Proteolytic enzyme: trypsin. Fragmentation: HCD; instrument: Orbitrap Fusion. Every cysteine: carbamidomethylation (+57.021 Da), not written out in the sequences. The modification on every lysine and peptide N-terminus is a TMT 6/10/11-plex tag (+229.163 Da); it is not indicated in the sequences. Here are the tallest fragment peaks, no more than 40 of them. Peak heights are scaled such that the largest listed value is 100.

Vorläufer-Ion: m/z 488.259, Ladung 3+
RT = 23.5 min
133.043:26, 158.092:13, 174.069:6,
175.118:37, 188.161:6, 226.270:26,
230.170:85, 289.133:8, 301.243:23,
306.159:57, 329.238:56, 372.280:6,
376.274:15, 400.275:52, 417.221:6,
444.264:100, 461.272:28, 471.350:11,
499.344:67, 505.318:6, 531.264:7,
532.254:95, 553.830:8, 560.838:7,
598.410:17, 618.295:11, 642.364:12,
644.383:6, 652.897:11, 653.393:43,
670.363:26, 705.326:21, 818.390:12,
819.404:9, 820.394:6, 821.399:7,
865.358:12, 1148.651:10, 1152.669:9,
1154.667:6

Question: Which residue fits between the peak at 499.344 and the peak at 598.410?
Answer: Here the gap is 99.066, a match for valine (V) with its residue mass of 99.068.

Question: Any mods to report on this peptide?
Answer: No reportable modification.

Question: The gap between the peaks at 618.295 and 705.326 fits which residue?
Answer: Spacing 87.031 -> serine (S), residue mass 87.032.

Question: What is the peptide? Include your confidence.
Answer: VAVVCSSNQNR
Estimated confidence: 0.99

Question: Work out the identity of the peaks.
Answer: 133.043 immonium C(cam), 158.092 y1-NH3+, 175.118 y1+, 230.170 intact tag, 301.243 a1+, 329.238 b1+, 372.280 a2+, 400.275 b2+, 417.221 y3+, 471.350 a3+, 499.344 b3+, 531.264 y4+, 532.254 y9++, 598.410 b4+, 618.295 y5+, 705.326 y6+, 865.358 y7+

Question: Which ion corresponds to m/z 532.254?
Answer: For m/z 532.254, the assignment is y9++: the last 9 residues (VVCSSNQNR), charge 2+.

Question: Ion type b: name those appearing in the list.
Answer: b1, b2, b3 and b4.

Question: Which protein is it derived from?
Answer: RNA polymerase II subunit A C-terminal domain phosphatase SSU72 (SSU72, Q9NP77), residues 8 to 18.